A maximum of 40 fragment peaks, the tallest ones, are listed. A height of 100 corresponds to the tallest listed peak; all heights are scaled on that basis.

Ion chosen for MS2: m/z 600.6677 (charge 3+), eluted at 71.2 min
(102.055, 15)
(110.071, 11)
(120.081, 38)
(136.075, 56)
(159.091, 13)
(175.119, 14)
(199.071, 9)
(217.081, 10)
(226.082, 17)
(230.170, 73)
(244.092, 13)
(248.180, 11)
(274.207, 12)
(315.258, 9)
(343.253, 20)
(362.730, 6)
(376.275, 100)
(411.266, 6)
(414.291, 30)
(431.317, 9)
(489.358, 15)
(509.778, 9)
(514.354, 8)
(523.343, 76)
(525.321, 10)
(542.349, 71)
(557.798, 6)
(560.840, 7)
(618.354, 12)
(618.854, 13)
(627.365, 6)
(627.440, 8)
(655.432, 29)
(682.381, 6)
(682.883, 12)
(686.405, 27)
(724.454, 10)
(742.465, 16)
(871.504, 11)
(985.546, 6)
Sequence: (tmt)-LAQLSENEYFK(tmt)
How sure: 0.99
Modified residues: a TMT 6/10/11-plex tag on the N-terminus and a TMT 6/10/11-plex tag on K11
Theoretical neutral mass: 1798.9871 Da
Error: -3.2 ppm
Share of listed intensity explained: 80%
Cleavages seen: 10 of 10
Protein: E3 ubiquitin-protein ligase CBL-B (Cblb, Q3TTA7)
Protein's organism: Mus musculus
Precursor neutral mass: 1798.981 Da
Labelled peaks:
* 376.275 = y1
* 523.343 = y2
* 686.405 = y3
* 343.253 = b1
* 414.291 = b2
* 542.349 = b3
* 655.432 = b4
* 742.465 = b5
* 871.504 = b6
* 985.546 = b7
* 525.321 = b3-17
* 724.454 = b5-18
* 315.258 = a1
* 514.354 = a3
* 627.440 = a4
* 199.071 = internal-SE-18
* 217.081 = internal-SE
* 226.082 = internal-EN-18
* 244.092 = internal-EN
* 102.055 = immonium E
* 120.081 = immonium F
* 136.075 = immonium Y
* 230.170 = tag ion

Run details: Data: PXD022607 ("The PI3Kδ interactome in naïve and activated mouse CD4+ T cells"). The sample analysed here came from Mus musculus. Experimental condition: material: CD4+ T cell blasts; extract: streptavidin affinity purification; mixed: p110δ-AviTag vs control pull-down, unstimulated vs TCR-stimulated. Proteolysis was carried out with trypsin. Setup: Q Exactive Plus, HCD.